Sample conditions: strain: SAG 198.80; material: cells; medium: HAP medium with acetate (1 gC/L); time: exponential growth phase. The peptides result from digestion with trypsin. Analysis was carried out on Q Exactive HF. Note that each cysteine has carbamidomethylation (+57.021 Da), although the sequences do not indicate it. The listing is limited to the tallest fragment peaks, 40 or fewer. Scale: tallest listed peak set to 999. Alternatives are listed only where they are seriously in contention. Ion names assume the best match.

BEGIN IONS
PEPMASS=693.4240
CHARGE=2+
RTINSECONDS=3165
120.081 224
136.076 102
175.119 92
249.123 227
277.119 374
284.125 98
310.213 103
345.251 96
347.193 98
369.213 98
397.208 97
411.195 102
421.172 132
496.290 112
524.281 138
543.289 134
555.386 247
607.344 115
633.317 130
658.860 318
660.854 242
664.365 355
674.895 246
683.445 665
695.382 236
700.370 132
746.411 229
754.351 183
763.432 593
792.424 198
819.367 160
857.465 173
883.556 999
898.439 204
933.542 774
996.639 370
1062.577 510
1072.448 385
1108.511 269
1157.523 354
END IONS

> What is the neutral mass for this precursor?
1384.833 Da, which is the difference m/z − 1.00728 multiplied by 2.

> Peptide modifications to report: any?
Negative.

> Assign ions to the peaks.
120.08 F immonium
249.12 a2
277.12 b2
310.21 int. PIV
345.25 y3
555.39 y5
683.45 y7
883.56 y9
996.64 y10

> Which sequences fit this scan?
EFILSLGAPIVVK
Chance of being right: 99%
Also possible: -
Probable second peptide in the scan: IDPEGLVGFLAEK (2+), giving y3 347.19, y5 607.34, y6 664.37, y7 763.43, y9 933.54, y10 1062.58